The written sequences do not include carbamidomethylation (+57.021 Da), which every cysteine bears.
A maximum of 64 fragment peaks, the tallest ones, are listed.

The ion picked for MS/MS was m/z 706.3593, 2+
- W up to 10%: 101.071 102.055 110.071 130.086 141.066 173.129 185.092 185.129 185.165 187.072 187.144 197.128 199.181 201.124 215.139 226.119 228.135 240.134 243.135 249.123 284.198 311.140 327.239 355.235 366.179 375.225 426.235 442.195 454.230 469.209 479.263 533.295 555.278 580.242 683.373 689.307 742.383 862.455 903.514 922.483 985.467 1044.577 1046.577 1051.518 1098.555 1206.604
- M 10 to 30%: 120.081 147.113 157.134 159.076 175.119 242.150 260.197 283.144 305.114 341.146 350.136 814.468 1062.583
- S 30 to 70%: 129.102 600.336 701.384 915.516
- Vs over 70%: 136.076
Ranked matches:
- N(+0.98)AYFTITPQDIK | 99%
Mods: deamidation on N1 | Molecular formula: C65H98N14O21 | Precursor mass error: +0.7 ppm | Intensity explained: 69% | Bonds covered: 9 of 11 | Measured neutral mass: 1410.704 Da
Annotated peaks:
101.071 Imm-Q
120.081 Imm-F
129.102 y1-H2O
130.086 y1-NH3
136.076 Imm-Y
147.113 y1
159.076 a2
187.072 b2
187.144 int TI-CO
197.128 int TI-H2O
215.139 int TI
226.119 int PQ
249.123 int FT
260.197 y2
283.144 int YF-CO
311.140 int YF
341.146 int PQD
350.136 b3
375.225 y3
442.195 int TPQD
454.230 int PQDI
580.242 b5-H2O
600.336 y5
683.373 y6-H2O
701.384 y6
814.468 y7
915.516 y8
1044.577 y9-H2O
1062.583 y9

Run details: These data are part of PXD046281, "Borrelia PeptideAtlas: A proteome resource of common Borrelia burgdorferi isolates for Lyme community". The sample comes from Borreliella burgdorferi. Conditions of this sample: run type: fraction series; strain: B31-5A4; extract: total proteome, high pH reversed-phase fractionation; fraction: fraction 2.